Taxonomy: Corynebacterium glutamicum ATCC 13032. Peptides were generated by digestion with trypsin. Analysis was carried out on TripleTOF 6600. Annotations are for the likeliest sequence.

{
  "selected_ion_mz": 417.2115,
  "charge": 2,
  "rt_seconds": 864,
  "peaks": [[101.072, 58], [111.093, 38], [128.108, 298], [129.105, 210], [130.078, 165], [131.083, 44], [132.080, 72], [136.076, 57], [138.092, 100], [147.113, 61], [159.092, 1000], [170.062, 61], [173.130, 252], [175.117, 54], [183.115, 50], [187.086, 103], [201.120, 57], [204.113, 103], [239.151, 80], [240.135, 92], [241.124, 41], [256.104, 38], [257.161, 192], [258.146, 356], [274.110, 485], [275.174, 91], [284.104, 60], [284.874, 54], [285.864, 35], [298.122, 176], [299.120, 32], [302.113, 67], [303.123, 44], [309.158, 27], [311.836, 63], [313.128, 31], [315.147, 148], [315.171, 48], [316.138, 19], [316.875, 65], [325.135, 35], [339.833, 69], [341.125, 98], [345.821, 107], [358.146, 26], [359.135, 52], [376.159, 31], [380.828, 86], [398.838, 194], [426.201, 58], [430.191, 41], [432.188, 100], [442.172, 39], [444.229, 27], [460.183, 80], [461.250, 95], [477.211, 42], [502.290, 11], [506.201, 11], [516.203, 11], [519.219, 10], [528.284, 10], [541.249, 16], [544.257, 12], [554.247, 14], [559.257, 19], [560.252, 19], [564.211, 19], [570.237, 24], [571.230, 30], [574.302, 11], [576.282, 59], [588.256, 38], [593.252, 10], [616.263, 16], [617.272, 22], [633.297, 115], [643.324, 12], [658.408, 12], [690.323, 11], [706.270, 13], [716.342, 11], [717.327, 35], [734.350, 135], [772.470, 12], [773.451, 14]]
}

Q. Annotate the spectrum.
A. 147.113: y(1) | 275.174: y(2) | 461.250: y(3) | 576.282: y(4) | 633.297: y(5) | 734.350: y(6) | 201.120: b(2) | 258.146: b(3) | 559.257: b(5) | 257.161: y(2)-H2O | 444.229: y(3)-NH3 | 616.263: y(5)-NH3 | 716.342: y(6)-H2O | 717.327: y(6)-NH3 | 183.115: b(2)-H2O | 240.135: b(3)-H2O | 541.249: b(5)-H2O | 173.130: a(2) | 359.135: internal-GDW | 460.183: internal-TGDW | 101.072: immonium Q | 159.092: immonium W

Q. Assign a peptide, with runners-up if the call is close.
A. VTGDWQK (0.99)

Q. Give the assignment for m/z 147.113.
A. m/z 147.113 is identified as y(1), representing the last residue (K), charge 1+.

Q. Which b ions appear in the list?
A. b2, b3 and b5.